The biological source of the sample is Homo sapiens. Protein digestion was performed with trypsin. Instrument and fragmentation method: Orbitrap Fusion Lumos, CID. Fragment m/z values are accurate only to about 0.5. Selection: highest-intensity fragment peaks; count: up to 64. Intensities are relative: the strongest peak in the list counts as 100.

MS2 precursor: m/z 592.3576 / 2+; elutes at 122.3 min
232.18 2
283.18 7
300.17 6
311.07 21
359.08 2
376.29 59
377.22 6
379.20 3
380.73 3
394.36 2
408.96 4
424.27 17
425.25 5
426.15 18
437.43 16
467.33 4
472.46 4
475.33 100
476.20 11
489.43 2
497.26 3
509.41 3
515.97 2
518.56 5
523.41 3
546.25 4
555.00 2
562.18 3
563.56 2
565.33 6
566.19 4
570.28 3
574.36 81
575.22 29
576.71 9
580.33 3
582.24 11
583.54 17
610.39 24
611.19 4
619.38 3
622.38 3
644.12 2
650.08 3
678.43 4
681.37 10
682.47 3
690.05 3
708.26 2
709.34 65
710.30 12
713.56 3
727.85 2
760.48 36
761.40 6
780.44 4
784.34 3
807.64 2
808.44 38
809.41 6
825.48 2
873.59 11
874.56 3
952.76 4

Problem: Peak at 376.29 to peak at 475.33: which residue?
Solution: Gap of 99.04 observed, consistent with residue mass 99.07 for valine (V).

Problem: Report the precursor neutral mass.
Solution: It comes to 1182.701 Da, via (m/z − 1.00728) × 2.

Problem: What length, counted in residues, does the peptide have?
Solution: The peptide has 7 residues.

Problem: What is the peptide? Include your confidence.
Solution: YFLWVVK(+229.16), 95%

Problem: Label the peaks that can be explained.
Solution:
y1 376.29
y2 475.33
y3 574.36
y4 760.48
y5 873.59
y5++ 437.43
b2 311.07
b3 424.27
b4 610.39
b5 709.34
b6 808.44
a2 283.18
a5 681.37
a6 780.44
precursor-H2O++ 583.54
y1 M+1 377.22
b3 M+1 425.25
y2 M+1 476.20
y3 M+1 575.22
b5 M+1 710.30
y4 M+1 761.40
b6 M+1 809.41
y5 M+1 874.56